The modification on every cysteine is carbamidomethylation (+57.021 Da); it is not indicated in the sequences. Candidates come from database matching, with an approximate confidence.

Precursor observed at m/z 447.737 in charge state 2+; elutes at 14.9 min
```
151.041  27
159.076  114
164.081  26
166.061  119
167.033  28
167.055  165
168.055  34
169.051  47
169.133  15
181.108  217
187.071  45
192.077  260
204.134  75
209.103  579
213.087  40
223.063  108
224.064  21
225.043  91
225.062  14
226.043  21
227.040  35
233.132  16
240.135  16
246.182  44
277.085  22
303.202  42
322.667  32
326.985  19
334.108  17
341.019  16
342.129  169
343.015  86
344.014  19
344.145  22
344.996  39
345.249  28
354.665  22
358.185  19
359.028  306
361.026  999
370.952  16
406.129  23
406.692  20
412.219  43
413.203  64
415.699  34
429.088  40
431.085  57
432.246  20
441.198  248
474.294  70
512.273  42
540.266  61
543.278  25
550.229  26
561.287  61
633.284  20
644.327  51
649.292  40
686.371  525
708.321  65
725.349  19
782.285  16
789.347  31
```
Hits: {"AHPDEVVK": 0.95}
Modifications: none | Elemental formula: C39H63N11O13 | Theoretical neutral mass: 893.4607 Da | Matched intensity: 37% | Cleavages seen: 5 of 7 | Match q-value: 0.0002 | Species: Aquifex aeolicus | Peptide ends: one end was not made by the enzyme | Order taken from the database: P3-D4, V7-K8
Peaks accounted for:
y2+: 246.182
y3+: 345.249
y4+: 474.294
y6+: 686.371
y7++: 412.219
b2+: 209.103
b5+: 550.229
b6+: 649.292
a2+: 181.108
int. PDE: 342.129
int. DEV: 344.145
int. PDEV: 441.198
int. PDEVV: 540.266

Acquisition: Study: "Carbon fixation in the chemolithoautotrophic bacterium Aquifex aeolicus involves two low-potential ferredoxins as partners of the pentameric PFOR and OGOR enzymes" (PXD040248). Sample source (organism): Aquifex aeolicus. Sample conditions: strain: VF5; material: cells; medium: SME mineral medium with thiosulfate under H2/CO2; time: late exponential phase; extract: total protein extract (5% SDS), S-Trap digestion. Enzyme used for proteolysis: trypsin. The fragmentation method was HCD, and the measurements were made on Q Exactive.